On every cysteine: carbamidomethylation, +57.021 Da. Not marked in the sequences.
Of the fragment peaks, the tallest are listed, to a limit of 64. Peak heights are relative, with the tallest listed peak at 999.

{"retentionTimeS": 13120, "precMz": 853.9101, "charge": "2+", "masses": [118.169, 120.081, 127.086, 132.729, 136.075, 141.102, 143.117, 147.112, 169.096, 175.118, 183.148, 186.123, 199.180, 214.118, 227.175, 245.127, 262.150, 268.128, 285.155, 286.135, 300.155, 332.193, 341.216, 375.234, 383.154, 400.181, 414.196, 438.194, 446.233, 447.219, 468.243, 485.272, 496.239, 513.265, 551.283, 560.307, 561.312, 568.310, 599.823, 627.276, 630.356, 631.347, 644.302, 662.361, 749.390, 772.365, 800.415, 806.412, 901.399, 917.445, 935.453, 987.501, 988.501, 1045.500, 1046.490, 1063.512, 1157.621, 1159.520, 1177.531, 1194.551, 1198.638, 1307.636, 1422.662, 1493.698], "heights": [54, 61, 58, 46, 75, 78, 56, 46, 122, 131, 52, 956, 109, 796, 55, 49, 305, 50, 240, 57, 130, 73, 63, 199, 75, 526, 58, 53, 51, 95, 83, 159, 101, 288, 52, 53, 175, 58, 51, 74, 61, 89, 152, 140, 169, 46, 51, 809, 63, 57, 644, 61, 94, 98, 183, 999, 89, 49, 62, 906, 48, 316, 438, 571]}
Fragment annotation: 1063.512 is y9, 186.123 is a2, 1194.551 is y10, 806.412 is y7, 214.118 is b2, 935.453 is y8, 1493.698 is y13, 400.181 is b4, 1422.662 is y12, 1307.636 is y11, 262.150 is y2, 513.265 is b5, 285.155 is b3, 375.234 is y3, 1046.490 is y9-NH3, 561.312 is y4, 749.390 is y6, 485.272 is a5, 644.302 is b6, 662.361 is y5, 175.118 is y1, 300.155 is internal-ADL, 496.239 is b5-NH3, 1045.500 is y9-H2O, 383.154 is b4-NH3, 627.276 is b6-NH3, 901.399 is b8, 1177.531 is y10-NH3, 917.445 is y8-H2O, 268.128 is b3-NH3, 772.365 is b7
Putative peptide: NVADLMQEGSTWLSR
P(correct): 0.99
Chemical formula: C72H115N21O25S
Error: -2.2 ppm
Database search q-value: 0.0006
Measured neutral mass: 1705.806 Da

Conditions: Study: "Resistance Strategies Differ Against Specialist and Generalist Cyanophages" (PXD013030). Sample conditions: organism: Synechococcus; treatment: cyanophage infection. Protein cleavage by trypsin. The fragmentation method was HCD, and the measurements were made on Q Exactive.